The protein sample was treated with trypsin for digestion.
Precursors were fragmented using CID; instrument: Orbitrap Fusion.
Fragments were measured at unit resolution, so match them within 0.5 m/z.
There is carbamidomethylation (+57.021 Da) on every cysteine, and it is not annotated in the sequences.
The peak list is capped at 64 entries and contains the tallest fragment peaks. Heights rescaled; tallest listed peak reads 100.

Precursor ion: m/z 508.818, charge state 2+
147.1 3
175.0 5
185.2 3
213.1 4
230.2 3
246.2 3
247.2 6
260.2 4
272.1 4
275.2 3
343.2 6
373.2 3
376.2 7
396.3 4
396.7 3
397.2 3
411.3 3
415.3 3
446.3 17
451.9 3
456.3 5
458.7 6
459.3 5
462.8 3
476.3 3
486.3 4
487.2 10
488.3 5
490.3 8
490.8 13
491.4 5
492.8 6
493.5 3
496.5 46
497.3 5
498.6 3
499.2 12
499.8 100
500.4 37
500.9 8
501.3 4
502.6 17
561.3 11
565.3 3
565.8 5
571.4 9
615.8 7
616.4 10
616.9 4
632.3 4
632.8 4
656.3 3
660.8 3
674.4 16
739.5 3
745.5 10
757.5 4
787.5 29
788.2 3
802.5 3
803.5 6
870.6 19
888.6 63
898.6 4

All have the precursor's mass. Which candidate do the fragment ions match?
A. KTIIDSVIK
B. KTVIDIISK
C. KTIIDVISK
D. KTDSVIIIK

Option: A; peptide: KTIIDSVIK. b and y ions matched: 13 for A, 5 for B, 11 for C and 9 for D.

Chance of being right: 99%
Fragment annotation:
* 147.1 = y1
* 260.2 = y2
* 446.3 = y4
* 561.3 = y5
* 674.4 = y6
* 787.5 = y7
* 888.6 = y8
* 230.2 = b2
* 343.2 = b3
* 456.3 = b4
* 571.4 = b5
* 757.5 = b7
* 870.6 = b8
* 213.1 = b2-NH3
* 739.5 = b7-H2O
* 499.8 = parent-H2O²⁺